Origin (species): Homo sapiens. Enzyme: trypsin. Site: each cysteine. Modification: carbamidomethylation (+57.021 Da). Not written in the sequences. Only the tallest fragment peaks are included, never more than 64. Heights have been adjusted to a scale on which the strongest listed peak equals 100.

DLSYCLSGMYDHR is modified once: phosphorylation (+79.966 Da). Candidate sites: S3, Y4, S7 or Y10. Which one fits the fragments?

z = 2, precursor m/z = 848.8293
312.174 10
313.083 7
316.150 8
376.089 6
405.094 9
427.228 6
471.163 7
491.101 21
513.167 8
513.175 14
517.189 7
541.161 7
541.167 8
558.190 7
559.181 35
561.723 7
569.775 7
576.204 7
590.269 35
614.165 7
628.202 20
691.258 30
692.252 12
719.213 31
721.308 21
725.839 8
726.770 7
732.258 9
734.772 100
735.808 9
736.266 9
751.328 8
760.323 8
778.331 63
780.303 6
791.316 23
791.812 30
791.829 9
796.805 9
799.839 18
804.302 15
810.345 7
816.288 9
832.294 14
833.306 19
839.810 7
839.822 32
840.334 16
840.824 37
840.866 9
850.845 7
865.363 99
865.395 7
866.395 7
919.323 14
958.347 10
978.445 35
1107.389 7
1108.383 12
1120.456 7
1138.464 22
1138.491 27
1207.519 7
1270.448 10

Position of the modification: Y4. Written out: DLSY[Phospho]CLSGMYDHR. The modification must be on Y4, not on S3, to fit b3 at 316.150 and y10 2+ at 691.258. The fragment evidence, b4 at 559.181, y7 at 865.363 and y8 at 978.445, agrees with Y4 but not with S7. It is Y4, and not Y10, that fits y6 at 778.331, y7 at 865.363 and y8 at 978.445.

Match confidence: 99%
Labelled peaks:
m/z 312.174: y2
m/z 316.150: b3
m/z 491.101: int SY[Phospho]C
m/z 541.167: b4-H2O
m/z 559.181: b4
m/z 590.269: y4
m/z 691.258: y10 2+
m/z 719.213: b5
m/z 721.308: y5
m/z 734.772: y11 2+
m/z 760.323: y6-H2O
m/z 778.331: y6
m/z 791.316: y12 2+
m/z 791.812: y12 2+ isotope
m/z 799.839: p-H3PO4 2+
m/z 804.302: a6
m/z 832.294: b6
m/z 839.822: p-H2O 2+
m/z 865.363: y7
m/z 919.323: b7
m/z 958.347: b8-H2O
m/z 978.445: y8
m/z 1107.389: b9
m/z 1120.456: y9-H2O
m/z 1138.464: y9
m/z 1270.448: b10